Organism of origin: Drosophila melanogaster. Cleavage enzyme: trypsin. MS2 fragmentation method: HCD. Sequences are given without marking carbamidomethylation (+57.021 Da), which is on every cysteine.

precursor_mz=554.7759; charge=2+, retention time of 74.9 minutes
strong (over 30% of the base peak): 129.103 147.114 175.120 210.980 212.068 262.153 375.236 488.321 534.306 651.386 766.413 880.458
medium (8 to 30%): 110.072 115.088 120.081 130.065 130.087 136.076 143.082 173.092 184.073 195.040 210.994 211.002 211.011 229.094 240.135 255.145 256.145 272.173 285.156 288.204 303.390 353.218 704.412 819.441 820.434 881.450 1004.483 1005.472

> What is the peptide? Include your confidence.
* NNNDYLLSR 99%

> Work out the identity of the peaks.
136.076 imm(Y) | 175.120 y1 | 212.068 b2-NH3 | 229.094 b2 | 262.153 y2 | 375.236 y3 | 488.321 y4 | 651.386 y5 | 766.413 y6 | 880.458 y7

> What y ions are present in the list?
y1, y2, y3, y4, y5, y6 and y7.

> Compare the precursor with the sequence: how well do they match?
The mass error is +5.7 ppm, as the calculated m/z is 554.7727.